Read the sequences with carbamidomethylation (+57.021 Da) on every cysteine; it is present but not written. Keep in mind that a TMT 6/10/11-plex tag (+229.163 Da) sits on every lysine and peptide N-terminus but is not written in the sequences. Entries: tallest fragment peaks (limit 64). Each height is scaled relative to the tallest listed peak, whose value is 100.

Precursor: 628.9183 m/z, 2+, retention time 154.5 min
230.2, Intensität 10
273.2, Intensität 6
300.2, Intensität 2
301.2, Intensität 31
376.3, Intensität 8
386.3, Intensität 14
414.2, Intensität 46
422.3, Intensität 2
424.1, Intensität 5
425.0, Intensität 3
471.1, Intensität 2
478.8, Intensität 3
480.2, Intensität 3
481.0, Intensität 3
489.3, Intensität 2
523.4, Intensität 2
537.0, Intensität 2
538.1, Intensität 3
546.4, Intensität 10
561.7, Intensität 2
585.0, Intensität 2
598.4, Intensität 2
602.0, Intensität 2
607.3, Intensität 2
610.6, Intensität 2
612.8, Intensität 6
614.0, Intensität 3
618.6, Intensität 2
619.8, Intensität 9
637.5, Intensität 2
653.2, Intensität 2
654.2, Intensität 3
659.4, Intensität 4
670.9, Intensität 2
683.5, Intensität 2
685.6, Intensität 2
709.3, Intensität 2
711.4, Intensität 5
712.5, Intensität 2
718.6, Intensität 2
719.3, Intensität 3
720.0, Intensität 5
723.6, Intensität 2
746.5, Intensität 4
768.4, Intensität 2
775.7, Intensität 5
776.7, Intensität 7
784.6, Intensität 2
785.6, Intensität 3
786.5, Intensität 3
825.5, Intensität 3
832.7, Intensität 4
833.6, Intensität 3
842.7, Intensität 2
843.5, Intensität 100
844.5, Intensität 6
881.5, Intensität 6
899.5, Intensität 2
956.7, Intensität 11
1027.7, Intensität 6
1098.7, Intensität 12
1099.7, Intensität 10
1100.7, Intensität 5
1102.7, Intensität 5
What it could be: {"AIPSLGLK": "firm"}
Modified residues: only the fixed ones
Mass error: -3.9 ppm
Matched intensity: 65%
Cleavages seen: 7 of 7
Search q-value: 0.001
From protein: Cytochrome c oxidase subunit 2 (Mt-co2, Q5UAJ6)
Residues: 164-171
Protein's organism: Rattus norvegicus
Stretches of unproven order: none
Ion assignments: [(273.2, "a1"), (301.2, "b1"), (376.3, "y1"), (386.3, "a2"), (414.2, "b2"), (478.8, "y7++"), (489.3, "y2"), (546.4, "y3"), (598.4, "b4"), (619.8, "precursor-H2O++"), (659.4, "y4"), (683.5, "a5"), (711.4, "b5"), (712.5, "b5 13C"), (746.5, "y5"), (768.4, "b6"), (825.5, "y6-H2O"), (843.5, "y6"), (844.5, "y6 13C"), (881.5, "b7"), (956.7, "y7")]

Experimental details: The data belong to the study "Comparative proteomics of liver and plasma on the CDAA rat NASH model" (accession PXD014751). Organism(s): Rattus norvegicus. Protease for the digest: trypsin. The spectra come from Orbitrap Fusion Lumos, and fragmentation was by CID. The fragment scans are low resolution (about ±0.5 m/z).